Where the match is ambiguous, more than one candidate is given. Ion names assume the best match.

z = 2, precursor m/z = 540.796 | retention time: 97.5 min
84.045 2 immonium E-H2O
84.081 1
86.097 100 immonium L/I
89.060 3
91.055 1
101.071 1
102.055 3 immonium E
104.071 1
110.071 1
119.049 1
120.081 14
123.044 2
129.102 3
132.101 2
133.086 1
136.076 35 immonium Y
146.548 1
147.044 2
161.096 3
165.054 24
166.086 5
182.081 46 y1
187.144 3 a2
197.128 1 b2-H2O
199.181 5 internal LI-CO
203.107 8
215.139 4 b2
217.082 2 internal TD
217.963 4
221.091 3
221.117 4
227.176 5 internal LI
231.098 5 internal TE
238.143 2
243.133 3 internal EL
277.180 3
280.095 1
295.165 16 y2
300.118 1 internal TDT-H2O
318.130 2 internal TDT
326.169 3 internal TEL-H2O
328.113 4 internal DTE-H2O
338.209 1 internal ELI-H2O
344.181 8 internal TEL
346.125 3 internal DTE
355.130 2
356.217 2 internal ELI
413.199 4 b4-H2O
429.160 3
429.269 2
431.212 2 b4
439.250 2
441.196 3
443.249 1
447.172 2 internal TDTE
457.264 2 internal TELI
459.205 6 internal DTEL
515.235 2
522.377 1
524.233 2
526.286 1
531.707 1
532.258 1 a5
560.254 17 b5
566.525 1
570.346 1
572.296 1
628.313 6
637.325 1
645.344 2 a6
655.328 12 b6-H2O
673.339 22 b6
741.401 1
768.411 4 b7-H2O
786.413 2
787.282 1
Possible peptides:
* LTDTELILY, 0.99
Mods: none
Bond coverage: 6 of 8
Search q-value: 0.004
Source protein: Fibroblast growth factor receptor substrate 2 (FRS2, Q8WU20)
Protein's organism: Homo sapiens
Measured neutral mass: 1079.577 Da

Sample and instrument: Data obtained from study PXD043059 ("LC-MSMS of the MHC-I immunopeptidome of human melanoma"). Organism of origin: Homo sapiens. Sample conditions: extract: MHC class I immunoprecipitated peptides. No protease was added before measurement. Acquisition instrument: orbitrap.